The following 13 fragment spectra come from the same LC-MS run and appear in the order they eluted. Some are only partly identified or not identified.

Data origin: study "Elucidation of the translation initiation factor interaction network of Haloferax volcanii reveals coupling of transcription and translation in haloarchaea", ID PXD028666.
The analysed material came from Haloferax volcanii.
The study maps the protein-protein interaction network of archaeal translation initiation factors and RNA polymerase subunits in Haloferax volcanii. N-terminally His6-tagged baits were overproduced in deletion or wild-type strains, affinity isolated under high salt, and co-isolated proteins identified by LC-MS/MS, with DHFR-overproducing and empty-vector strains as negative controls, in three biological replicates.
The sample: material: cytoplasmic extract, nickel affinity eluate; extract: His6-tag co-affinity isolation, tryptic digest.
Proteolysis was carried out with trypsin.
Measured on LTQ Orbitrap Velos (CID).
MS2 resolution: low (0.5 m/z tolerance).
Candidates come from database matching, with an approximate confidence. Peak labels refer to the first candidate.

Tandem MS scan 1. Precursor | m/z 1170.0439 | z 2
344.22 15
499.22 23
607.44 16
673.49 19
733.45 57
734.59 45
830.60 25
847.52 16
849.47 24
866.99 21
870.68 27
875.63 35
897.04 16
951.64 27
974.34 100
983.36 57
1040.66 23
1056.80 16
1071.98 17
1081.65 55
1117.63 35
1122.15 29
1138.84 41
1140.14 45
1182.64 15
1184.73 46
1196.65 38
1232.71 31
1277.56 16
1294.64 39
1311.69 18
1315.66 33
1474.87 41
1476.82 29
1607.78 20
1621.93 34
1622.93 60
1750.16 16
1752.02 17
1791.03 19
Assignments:
733.45  y6+
870.68  y7+
1081.65  y9+
1182.64  y10+
1311.69  y11+
1474.87  y12+
1621.93  y13+
1750.16  y14+
875.63  y14++
983.36  y16++
847.52  b8-NH3+
Best match: TTGNNTKFYETPNHPFQGER isolated at M+1, probability 0.30 / TTGN(deam)NTKFYETPNHPFQGER, probability 0.30 / TTGNN(deam)TKFYETPNHPFQGER, probability 0.25
Taxon: Haloferax volcanii

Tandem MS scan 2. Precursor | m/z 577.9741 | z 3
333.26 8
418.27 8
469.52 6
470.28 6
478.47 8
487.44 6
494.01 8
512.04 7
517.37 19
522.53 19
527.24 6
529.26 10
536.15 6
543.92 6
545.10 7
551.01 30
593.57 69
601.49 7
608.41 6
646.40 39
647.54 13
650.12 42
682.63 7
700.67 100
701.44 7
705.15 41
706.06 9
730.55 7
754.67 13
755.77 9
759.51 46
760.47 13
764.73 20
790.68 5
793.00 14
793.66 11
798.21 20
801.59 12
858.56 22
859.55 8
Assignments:
418.27  y3+
517.37  y4+
646.40  y5+
759.51  y6+
858.56  y7+
494.01  y8++
522.53  y9++
593.57  y11++
650.12  y12++
700.67  y13++
764.73  y14++
793.00  y15++
333.26  b3+
487.44  b10++
543.92  b11++
608.41  b12++
478.47  b10-H2O++
529.26  b5-H2O+ or y15+++
647.54  y5+ M+1
760.47  y6+ M+1
859.55  y7+ M+1
Best match: M(ox)GQTIAAGKVLEVNER, probability 0.99
Molecular formula: C72H126N22O25S; Calculated mass: 1730.8985 Da; Matched intensity: 69%; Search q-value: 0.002

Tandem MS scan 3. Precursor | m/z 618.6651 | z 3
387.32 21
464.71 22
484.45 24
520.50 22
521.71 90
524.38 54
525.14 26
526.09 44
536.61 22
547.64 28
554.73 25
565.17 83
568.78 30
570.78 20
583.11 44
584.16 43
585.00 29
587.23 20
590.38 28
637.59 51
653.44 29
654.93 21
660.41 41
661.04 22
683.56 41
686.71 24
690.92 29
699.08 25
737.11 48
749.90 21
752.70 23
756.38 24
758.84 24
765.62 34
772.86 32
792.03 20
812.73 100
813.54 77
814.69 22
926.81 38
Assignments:
387.32  y3+
524.38  y4+
637.59  y5+
765.62  y6+
521.71  y8++
484.45  b4+
926.81  b8+
812.73  b13++
Best match: LRVDTIDLYQLHRPD, probability 0.99
Molecular formula: C82H132N24O25; Calculated mass: 1852.9795 Da; Matched intensity: 29%; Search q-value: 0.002

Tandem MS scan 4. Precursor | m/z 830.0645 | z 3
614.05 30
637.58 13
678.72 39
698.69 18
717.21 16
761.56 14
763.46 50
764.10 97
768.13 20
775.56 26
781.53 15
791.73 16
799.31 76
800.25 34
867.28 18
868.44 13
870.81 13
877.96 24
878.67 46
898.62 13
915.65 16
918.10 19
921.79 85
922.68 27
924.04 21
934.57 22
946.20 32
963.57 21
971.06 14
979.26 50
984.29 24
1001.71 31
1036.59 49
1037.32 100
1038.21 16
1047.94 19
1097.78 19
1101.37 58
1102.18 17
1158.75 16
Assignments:
761.56  y7+
614.05  y11++
678.72  y12++
763.46  y14++
799.31  y15++
877.96  y17++
921.79  y18++
979.26  y19++
1036.59  y20++
1101.37  y21++
1158.75  y22++
Best match: DGDEDDSSAAGIERPLVVTESVAR, probability 0.90
Molecular formula: C101H166N30O43; Calculated mass: 2487.1725 Da; Matched intensity: 39%; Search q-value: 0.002; Taxon: Haloferax volcanii

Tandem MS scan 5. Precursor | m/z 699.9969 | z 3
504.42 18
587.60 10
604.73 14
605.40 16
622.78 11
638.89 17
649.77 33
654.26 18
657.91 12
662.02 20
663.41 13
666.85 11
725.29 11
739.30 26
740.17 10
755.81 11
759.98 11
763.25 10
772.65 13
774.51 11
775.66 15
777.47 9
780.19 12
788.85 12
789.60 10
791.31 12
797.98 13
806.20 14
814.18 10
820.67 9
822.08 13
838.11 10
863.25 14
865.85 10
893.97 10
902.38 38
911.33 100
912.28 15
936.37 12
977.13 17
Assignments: -
Best match: no peptide assigned

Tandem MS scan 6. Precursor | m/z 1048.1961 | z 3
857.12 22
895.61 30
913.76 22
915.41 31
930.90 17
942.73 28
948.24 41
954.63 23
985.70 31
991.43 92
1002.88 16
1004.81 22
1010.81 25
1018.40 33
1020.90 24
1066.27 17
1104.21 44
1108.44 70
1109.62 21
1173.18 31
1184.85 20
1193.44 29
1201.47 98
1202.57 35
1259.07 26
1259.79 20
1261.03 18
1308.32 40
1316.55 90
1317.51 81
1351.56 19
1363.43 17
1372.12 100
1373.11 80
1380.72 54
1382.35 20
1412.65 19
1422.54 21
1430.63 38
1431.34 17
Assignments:
857.12  y15++
913.76  y16++
991.43  y18++
1108.44  y20++
1173.18  y21++
1259.07  y23++
1316.55  y24++
1380.72  y25++
1430.63  b14+ or y26++
Best match: GIIVQDDGEYAGVIGEKQLINSHVEDN(deam)TK, probability 0.30 / GIIVQDDGEYAGVIGEKQ(deam)LINSHVEDNTK, probability 0.25 / GIIVQDDGEYAGVIGEKQLIN(deam)SHVEDNTK, probability 0.25

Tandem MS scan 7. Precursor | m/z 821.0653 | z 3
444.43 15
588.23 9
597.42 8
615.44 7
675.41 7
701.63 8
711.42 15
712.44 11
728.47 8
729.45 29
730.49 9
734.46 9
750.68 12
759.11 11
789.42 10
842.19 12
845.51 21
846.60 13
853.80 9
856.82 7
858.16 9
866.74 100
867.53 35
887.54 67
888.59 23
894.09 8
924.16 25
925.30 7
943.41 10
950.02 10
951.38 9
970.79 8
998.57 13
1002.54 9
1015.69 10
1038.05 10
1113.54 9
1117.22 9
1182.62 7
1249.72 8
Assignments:
887.54  y9+
444.43  y9++
1249.72  y12+
866.74  y17++
924.16  y18++
615.44  b6+
729.45  b7+
998.57  b10+
1113.54  b11+
858.16  y17-H2O++
597.42  b6-H2O+
711.42  b7-H2O+
1015.69  b20++ or y10+
730.49  b7+ M+1
888.59  y9+ M+1
Best match: IETGTLNPGDN(deam)VSFQPSDVGGEVK, probability 0.55 / IETGTLN(deam)PGDNVSFQPSDVGGEVK, probability 0.10 / IETGTLNPGDNVSFQPSDVGGEVK isolated at M+1, probability 0.05 / IETGTLNPGDNVSFQ(deam)PSDVGGEVK, probability 0.05

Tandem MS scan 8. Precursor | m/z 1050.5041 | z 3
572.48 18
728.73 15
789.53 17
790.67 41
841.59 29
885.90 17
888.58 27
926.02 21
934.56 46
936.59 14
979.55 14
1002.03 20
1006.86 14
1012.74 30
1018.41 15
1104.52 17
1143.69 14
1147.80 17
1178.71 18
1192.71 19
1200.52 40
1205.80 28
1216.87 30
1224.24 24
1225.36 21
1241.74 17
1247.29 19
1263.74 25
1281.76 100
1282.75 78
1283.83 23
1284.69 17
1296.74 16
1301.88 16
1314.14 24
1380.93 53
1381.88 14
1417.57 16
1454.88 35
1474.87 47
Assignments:
789.53  y9+
936.59  y10+
1281.76  y13+
1380.93  y14+
1474.87  y27++
572.48  b5+
979.55  b8+
1241.74  b10+
1454.88  b12+
934.56  b16++
1224.24  b21++
1263.74  y13-H2O+
888.58  y18-H2O++
1282.75  y13+ M+1
1381.88  y14+ M+1
Best match: SLEKNPM(ox)YVYNVGQEVPFTFSGSSAGAPR isolated at M+1, probability 0.80

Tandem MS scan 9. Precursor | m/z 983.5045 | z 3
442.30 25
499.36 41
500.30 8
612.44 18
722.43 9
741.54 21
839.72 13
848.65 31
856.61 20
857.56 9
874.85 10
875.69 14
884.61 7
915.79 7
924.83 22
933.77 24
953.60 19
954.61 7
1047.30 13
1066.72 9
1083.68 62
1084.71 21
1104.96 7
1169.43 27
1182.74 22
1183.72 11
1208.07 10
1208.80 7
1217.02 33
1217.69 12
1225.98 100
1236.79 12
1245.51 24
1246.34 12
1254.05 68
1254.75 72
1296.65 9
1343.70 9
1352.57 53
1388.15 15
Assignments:
442.30  y4+
499.36  y5+
612.44  y6+
741.54  y7+
856.61  y8+
1083.68  y10+
1182.74  y11+
722.43  b7+
1296.65  b13+
848.65  b17++
933.77  b19++
1047.30  b21++
1169.43  b23++
1225.98  b24++
1254.05  b25++
1352.57  b27++
1388.15  b28++
953.60  y9-NH3+
1066.72  y10-NH3+
1236.79  y12-NH3+
839.72  b17-H2O++
500.30  y5+ M+1
857.56  y8+ M+1
954.61  y9-NH3+ M+1
1084.71  y10+ M+1
1183.72  y11+ M+1
Best match: ALDSHVVN(deam)GDSTVATNLAVLNDELGPVAR, probability 0.70

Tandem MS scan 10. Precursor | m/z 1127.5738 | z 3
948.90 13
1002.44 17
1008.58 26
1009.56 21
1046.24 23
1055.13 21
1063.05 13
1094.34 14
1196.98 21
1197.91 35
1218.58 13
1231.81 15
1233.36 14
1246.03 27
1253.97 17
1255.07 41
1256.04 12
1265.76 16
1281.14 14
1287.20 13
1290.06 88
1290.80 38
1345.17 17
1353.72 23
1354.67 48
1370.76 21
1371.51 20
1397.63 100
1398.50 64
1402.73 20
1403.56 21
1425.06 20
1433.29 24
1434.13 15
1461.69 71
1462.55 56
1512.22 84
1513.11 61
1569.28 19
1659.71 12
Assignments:
1197.91  y10+
948.90  y18++
1196.98  y23++
1253.97  y24++
1290.06  y25++
1353.72  y26++
1397.63  y27++
1461.69  y29++
1512.22  y30++
1008.58  y30+++
Best match: NMITGASQADNAVLVVAADDGVAPQTREHVFLA, probability 0.80

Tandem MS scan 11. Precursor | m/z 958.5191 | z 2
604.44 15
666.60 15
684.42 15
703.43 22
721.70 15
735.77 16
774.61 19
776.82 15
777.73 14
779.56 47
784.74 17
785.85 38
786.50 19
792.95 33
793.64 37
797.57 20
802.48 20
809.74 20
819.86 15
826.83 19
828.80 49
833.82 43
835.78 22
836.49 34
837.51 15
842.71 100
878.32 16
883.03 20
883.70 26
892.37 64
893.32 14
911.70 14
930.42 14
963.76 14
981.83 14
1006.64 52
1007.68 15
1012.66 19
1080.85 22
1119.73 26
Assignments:
836.49  y7+
1006.64  y9+
1119.73  y10+
684.42  b7+
797.57  b8+
981.83  b10+
1080.85  b11+
892.37  b17++
666.60  b7-H2O+
779.56  b8-H2O+
963.76  b10-H2O+
842.71  b16++ or y16-H2O++
837.51  y7+ M+1
1007.68  y9+ M+1
Best match: TLGIGELIIAVNKM(ox)DVVD, probability 0.99
Molecular formula: C84H146N20O28S; Calculated mass: 1915.0336 Da; Matched intensity: 44%; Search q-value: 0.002

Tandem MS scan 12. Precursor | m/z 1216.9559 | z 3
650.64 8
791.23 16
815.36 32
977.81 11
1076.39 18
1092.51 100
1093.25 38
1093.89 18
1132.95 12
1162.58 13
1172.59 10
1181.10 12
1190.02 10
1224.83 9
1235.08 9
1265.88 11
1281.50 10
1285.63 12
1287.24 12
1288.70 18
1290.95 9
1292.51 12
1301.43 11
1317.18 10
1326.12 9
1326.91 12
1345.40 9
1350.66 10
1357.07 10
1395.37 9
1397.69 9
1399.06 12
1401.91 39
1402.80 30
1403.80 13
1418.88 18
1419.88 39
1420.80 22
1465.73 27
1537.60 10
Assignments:
650.64  y12++
815.36  y15++
1092.51  y21++
1345.40  y25++
1401.91  y26++
1350.66  b11+
1465.73  b12+
1224.83  y11-H2O+
Best match: VITNRM(ox)DIDEFDPSAIADVTEGLTGSDLRLVLR isolated at M+1, probability 0.60

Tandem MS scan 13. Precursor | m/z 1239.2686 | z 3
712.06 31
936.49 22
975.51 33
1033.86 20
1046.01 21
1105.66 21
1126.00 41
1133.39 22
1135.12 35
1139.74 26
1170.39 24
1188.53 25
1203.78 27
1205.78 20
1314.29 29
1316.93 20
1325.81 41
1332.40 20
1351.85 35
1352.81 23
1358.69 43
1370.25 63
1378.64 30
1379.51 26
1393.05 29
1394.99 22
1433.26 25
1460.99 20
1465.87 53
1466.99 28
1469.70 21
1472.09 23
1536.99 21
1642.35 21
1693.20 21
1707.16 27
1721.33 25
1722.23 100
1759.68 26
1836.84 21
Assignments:
1465.87  y13+
712.06  b12++
1033.86  b18++
1126.00  b20++
1721.33  b31++
1466.99  y13+ M+1
Best match: RGRVDDMYQ(deam)EGDLMVIEGIAPVEEMIGFSSDVR isolated at M+1, probability 0.35 / RGRVDDMYQEGDLMVIEGIAPVEEMIGFSSDVR isolated at M+2, probability 0.25